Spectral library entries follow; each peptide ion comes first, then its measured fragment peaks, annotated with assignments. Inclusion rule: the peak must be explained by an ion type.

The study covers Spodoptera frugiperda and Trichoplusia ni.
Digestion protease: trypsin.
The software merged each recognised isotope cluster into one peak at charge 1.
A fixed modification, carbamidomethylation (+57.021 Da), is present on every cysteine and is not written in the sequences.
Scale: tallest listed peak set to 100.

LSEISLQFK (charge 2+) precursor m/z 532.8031
#1 120.081 [30] <Imm-F>
#2 129.102 [11] <y1-H2O>
#3 130.086 [4] <y1-NH3>
#4 147.113 [6] <y1>
#5 173.129 [32] <a2>
#6 183.113 [18] <b2-H2O>
#7 201.123 [32] <b2>
#8 217.082 [11] <internal-SE>
#9 294.183 [16] <y2>
#10 312.155 [28] <b3-H2O>
#11 329.184 [5] <internal-SLQ>
#12 330.165 [14] <b3>
#13 404.228 [4] <y3-H2O>
#14 405.213 [14] <y3-NH3>
#15 422.239 [16] <y3>
#16 535.323 [11] <y4>
#17 622.353 [84] <y5>
#18 735.441 [58] <y6>
#19 846.479 [4] <y7-H2O>
#20 864.486 [63] <y7>
#21 933.503 [11] <y8-H2O>
#22 951.513 [100] <y8>
Posterior probability: 0.99

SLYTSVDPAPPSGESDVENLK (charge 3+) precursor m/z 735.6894
#1 129.102 [3] <y1-H2O>
#2 130.086 [1] <y1-NH3>
#3 136.076 [7] <Imm-Y>
#4 147.112 [3] <y1>
#5 169.097 [1] <internal-PA>
#6 173.129 [9] <a2>
#7 185.092 [1] <internal-PS>
#8 201.123 [4] <b2>
#9 265.116 [3] <internal-YT>
#10 302.136 [1] <internal-SVD>
#11 364.187 [1] <b3>
#12 371.158 [1] <internal-PSGE>
#13 374.240 [2] <y3>
#14 403.184 [1] <internal-TSVD>
#15 465.236 [2] <b4>
#16 602.353 [3] <y5>
#17 627.309 [5] <y12-H2O²⁺>
#18 748.351 [1] <b7-H2O>
#19 766.355 [2] <b7>
#20 804.411 [3] <y7>
#21 934.456 [3] <b9>
#22 990.467 [4] <y9>
#23 1077.507 [10] <y10>
#24 1157.540 [1] <y11-NH3>
#25 1174.561 [36] <y11>
#26 1271.613 [100] <y12>
Posterior probability: 0.99